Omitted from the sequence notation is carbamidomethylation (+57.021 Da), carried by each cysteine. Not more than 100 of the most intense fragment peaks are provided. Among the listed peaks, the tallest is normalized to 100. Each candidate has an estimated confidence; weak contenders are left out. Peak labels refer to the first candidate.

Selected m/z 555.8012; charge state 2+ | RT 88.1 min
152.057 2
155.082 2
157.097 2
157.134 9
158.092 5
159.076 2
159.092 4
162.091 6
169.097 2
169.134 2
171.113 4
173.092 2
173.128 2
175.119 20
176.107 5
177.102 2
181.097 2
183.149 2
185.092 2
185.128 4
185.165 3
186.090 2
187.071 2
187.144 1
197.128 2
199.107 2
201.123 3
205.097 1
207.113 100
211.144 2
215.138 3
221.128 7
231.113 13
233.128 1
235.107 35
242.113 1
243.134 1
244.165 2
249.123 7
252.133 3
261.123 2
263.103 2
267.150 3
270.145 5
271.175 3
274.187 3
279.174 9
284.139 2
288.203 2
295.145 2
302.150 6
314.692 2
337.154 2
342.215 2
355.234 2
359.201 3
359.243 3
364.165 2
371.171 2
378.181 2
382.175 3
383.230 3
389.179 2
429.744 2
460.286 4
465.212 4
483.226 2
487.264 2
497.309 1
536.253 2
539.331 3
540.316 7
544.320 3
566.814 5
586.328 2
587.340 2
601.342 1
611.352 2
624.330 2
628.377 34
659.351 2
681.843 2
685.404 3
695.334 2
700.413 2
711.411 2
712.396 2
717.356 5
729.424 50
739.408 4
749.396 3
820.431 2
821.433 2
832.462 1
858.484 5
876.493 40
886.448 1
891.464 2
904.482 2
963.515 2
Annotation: y1+ (175.12), y2+ (288.20), y3+ (359.24), y4+ (460.29), y5++ (279.17), y6+ (628.38), y6++ (314.69), y7+ (729.42), y8+ (876.49), b2+ (235.11), b3+ (382.18), b4+ (483.23), y1-NH3+ (158.09), y2-NH3+ (271.18), y3-NH3+ (342.22), y5-H2O+ (539.33), y5-NH3+ (540.32), y6-NH3+ (611.35), y7-H2O+ (711.41), y7-NH3+ (712.40), y8-H2O+ (858.48), y8-H2O++ (429.74), b3-H2O+ (364.17), b4-H2O+ (465.21), b5-H2O+ (536.25), a2+ (207.11), internal TA-H2O (155.08), internal AP (169.10), internal PT-CO (171.11), internal TA (173.09), internal PT-H2O (181.10), internal PT (199.11), internal FT-CO (221.13), internal FT-H2O (231.11), internal FT (249.12), internal TAP-H2O (252.13), internal FF-CO (267.15), internal TAP (270.15), internal FF (295.15), internal PTAI (383.23)
Peptide: SFFTAPTAIR [0.99]
Mods: none
Molecular formula: C52H79N13O14
Theoretical neutral mass: 1109.5869 Da
Precursor mass error: +0.8 ppm
Bond coverage: 8 of 9
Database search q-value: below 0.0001
From protein: Propionate--CoA ligase (prpE, Q5LPB4)
Taxon: Ruegeria pomeroyi
Likely interfering peptide: ALGSSPWAAAYVQPSR [z=3] - b2+ (185.13), y3+ (359.20), y4+ (487.26), y5+ (586.33), y6+ (749.40), y7+ (820.43), y8+ (891.46)

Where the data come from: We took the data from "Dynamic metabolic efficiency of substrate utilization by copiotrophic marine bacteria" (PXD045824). Species listed for the study: Alteromonas macleodii and Ruegeria pomeroyi DSS-3. Conditions of this sample: strain: DSS-3; material: cells; medium: glucose + acetate. The protein sample was treated with trypsin for digestion. Spectra from Orbitrap Fusion.